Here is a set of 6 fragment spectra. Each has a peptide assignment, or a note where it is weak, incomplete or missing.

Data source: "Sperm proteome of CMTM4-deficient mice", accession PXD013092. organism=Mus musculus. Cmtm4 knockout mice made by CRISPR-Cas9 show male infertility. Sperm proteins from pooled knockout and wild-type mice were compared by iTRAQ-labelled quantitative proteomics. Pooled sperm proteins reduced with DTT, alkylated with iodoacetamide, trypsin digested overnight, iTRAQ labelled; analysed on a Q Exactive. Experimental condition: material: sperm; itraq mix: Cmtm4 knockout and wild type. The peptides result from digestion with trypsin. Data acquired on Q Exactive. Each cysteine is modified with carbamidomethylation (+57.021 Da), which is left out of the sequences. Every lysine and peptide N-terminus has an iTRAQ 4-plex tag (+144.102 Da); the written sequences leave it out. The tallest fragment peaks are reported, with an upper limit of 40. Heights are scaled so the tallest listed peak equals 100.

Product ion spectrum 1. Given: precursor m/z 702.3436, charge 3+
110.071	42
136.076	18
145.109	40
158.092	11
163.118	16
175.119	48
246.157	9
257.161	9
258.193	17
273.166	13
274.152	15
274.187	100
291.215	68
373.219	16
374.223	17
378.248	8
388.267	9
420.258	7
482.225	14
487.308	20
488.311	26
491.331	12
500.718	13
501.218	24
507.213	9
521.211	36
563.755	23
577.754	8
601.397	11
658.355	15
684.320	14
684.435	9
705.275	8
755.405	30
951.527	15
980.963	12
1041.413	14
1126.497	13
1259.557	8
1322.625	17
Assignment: QATQGDCNIPVPPATDVR and a sodium ion in place of a proton (+21.982 Da), position not fixed by the fragments (40%); alternatively something unlisted (60%)
Fragment ions:
110.071	42	n/a
136.076	18	n/a
145.109	40	cleaved tag
158.092	11	y1-NH3
163.118	16	n/a
175.119	48	y1
246.157	9	n/a
257.161	9	y2-NH3
258.193	17	n/a
273.166	13	b1
274.152	15	n/a
274.187	100	y2
291.215	68	n/a
373.219	16	n/a
374.223	17	n/a
378.248	8	n/a
388.267	9	n/a
420.258	7	n/a
482.225	14	PPATD internal
487.308	20	n/a
488.311	26	n/a
491.331	12	n/a
500.718	13	n/a
501.218	24	n/a
507.213	9	n/a
521.211	36	n/a
563.755	23	n/a
577.754	8	n/a
601.397	11	n/a
658.355	15	y6
684.320	14	n/a
684.435	9	n/a
705.275	8	n/a
755.405	30	y7
951.527	15	y9
980.963	12	n/a
1041.413	14	b8
1126.497	13	n/a
1259.557	8	n/a
1322.625	17	n/a

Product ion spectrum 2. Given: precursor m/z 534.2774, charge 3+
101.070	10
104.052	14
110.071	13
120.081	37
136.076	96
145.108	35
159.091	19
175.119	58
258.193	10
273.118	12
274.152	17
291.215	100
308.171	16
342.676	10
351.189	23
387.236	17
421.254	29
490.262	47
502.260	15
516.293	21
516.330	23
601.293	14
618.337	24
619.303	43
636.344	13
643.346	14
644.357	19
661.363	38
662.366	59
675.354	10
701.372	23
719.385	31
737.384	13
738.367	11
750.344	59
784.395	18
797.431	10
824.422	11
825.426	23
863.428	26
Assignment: YLNTTLMESIDR picked at isotope +1 (99%)
Fragment ions:
101.070	10	n/a
104.052	14	immonium M
110.071	13	n/a
120.081	37	n/a
136.076	96	immonium Y
145.108	35	cleaved tag
159.091	19	n/a
175.119	58	y1
258.193	10	n/a
273.118	12	y2-NH3
274.152	17	n/a
291.215	100	n/a
308.171	16	b1
342.676	10	n/a
351.189	23	n/a
387.236	17	n/a
421.254	29	b2
490.262	47	y4
502.260	15	n/a
516.293	21	n/a
516.330	23	n/a
601.293	14	y5-H2O
618.337	24	b4-H2O
619.303	43	y5
636.344	13	b4
643.346	14	n/a
644.357	19	n/a
661.363	38	n/a
662.366	59	n/a
675.354	10	n/a
701.372	23	n/a
719.385	31	b5-H2O
737.384	13	b5
738.367	11	n/a
750.344	59	y6
784.395	18	n/a
797.431	10	n/a
824.422	11	n/a
825.426	23	n/a
863.428	26	y7

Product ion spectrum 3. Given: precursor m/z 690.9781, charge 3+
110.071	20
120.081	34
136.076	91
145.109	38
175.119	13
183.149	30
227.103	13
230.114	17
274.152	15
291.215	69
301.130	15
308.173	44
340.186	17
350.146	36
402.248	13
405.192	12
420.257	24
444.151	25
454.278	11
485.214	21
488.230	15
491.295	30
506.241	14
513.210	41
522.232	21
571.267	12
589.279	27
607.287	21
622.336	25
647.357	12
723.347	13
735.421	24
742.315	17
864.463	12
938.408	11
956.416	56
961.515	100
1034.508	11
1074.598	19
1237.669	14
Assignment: EMTTFSDYPIPDHYPN (90%)
Fragment ions:
110.071	20	immonium H
120.081	34	immonium F
136.076	91	immonium Y
145.109	38	cleaved tag
175.119	13	n/a
183.149	30	n/a
227.103	13	n/a
230.114	17	y2
274.152	15	b1
291.215	69	n/a
301.130	15	n/a
308.173	44	n/a
340.186	17	n/a
350.146	36	PDH internal
402.248	13	n/a
405.192	12	b2
420.257	24	n/a
444.151	25	n/a
454.278	11	n/a
485.214	21	n/a
488.230	15	b3-H2O
491.295	30	n/a
506.241	14	b3
513.210	41	y4-NH3
522.232	21	n/a
571.267	12	n/a
589.279	27	b4-H2O
607.287	21	b4
622.336	25	n/a
647.357	12	n/a
723.347	13	PIPDHY internal
735.421	24	n/a
742.315	17	y6
864.463	12	n/a
938.408	11	b7-H2O
956.416	56	b7
961.515	100	n/a
1034.508	11	n/a
1074.598	19	n/a
1237.669	14	n/a

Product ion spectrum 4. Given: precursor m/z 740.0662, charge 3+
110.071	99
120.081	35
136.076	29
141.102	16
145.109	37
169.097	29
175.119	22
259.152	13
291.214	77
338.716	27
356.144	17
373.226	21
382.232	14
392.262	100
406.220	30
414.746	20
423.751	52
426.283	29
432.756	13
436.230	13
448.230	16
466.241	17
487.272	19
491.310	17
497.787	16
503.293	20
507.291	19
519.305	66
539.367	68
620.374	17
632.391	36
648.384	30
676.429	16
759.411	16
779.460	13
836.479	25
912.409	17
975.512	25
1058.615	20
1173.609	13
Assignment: NFLIFGHAPTPEELDTK picked at isotope +1 (99%)
Fragment ions:
110.071	99	immonium H
120.081	35	immonium F
136.076	29	n/a
141.102	16	AP-CO internal
145.109	37	cleaved tag
169.097	29	AP internal
175.119	22	n/a
259.152	13	b1
291.214	77	y1
338.716	27	n/a
356.144	17	PEE internal
373.226	21	n/a
382.232	14	n/a
392.262	100	y2
406.220	30	b2
414.746	20	n/a
423.751	52	n/a
426.283	29	n/a
432.756	13	n/a
436.230	13	n/a
448.230	16	n/a
466.241	17	n/a
487.272	19	b7^2
491.310	17	a3
497.787	16	n/a
503.293	20	n/a
507.291	19	y3
519.305	66	b3
539.367	68	n/a
620.374	17	y4
632.391	36	b4
648.384	30	n/a
676.429	16	n/a
759.411	16	n/a
779.460	13	b5
836.479	25	b6
912.409	17	n/a
975.512	25	y7
1058.615	20	n/a
1173.609	13	y9

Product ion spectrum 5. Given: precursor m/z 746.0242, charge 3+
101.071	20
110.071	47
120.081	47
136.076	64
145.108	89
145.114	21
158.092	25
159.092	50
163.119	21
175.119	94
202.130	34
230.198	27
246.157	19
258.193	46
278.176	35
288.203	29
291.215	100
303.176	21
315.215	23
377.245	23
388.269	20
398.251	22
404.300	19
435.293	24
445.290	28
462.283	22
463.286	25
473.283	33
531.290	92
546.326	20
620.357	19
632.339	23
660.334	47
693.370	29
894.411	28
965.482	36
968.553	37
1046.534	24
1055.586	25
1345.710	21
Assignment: TQVFSFSDVDASSATNMQR picked at isotope +1 (70%); alternatively something unlisted (30%)
Fragment ions:
101.071	20	immonium Q
110.071	47	n/a
120.081	47	immonium F
136.076	64	n/a
145.108	89	cleaved tag
145.114	21	n/a
158.092	25	y1-NH3
159.092	50	n/a
163.119	21	n/a
175.119	94	y1
202.130	34	n/a
230.198	27	n/a
246.157	19	b1
258.193	46	n/a
278.176	35	n/a
288.203	29	n/a
291.215	100	n/a
303.176	21	y2
315.215	23	n/a
377.245	23	n/a
388.269	20	n/a
398.251	22	n/a
404.300	19	n/a
435.293	24	n/a
445.290	28	a3
462.283	22	n/a
463.286	25	n/a
473.283	33	b3
531.290	92	n/a
546.326	20	n/a
620.357	19	b4
632.339	23	n/a
660.334	47	n/a
693.370	29	n/a
894.411	28	y8
965.482	36	n/a
968.553	37	n/a
1046.534	24	n/a
1055.586	25	n/a
1345.710	21	n/a

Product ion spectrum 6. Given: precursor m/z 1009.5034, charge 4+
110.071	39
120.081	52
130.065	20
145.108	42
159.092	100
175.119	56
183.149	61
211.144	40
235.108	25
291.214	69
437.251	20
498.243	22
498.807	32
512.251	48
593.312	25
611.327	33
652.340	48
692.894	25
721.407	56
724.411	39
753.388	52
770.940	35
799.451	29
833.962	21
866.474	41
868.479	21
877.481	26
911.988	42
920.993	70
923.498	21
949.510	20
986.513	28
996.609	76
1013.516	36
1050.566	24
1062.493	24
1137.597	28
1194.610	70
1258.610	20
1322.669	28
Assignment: EHSLIKPYQGVGSSSMPLWDFQGSTM(+15.99)LTSQYVR picked at isotope +1 (75%); alternatively EHSLIKPYQGVGSSSMPLWDFQ(+0.98)GSTM(+15.99)LTSQYVR (10%); alternatively something unlisted (15%)
Deamidation and a 13C precursor both add about 1 Da.
Fragment ions (best match):
110.071	39	immonium H
120.081	52	immonium F
130.065	20	n/a
145.108	42	cleaved tag
159.092	100	immonium W
175.119	56	y1
183.149	61	PL-CO internal
211.144	40	PL internal
235.108	25	n/a
291.214	69	n/a
437.251	20	y3
498.243	22	b3
498.807	32	b6^2
512.251	48	PLWD internal
593.312	25	b4-H2O
611.327	33	b4
652.340	48	y5
692.894	25	b9^2
721.407	56	b10^2
724.411	39	b5
753.388	52	y6
770.940	35	b11^2
799.451	29	b12^2
833.962	21	b13-H2O^2
866.474	41	y7
868.479	21	n/a
877.481	26	b14-H2O^2
911.988	42	n/a
920.993	70	b15-H2O^2
923.498	21	n/a
949.510	20	y8-CH4SO
986.513	28	b16-H2O^2
996.609	76	b6
1013.516	36	y8
1050.566	24	n/a
1062.493	24	n/a
1137.597	28	y10-CH4SO
1194.610	70	y11-CH4SO
1258.610	20	y11
1322.669	28	y12-CH4SO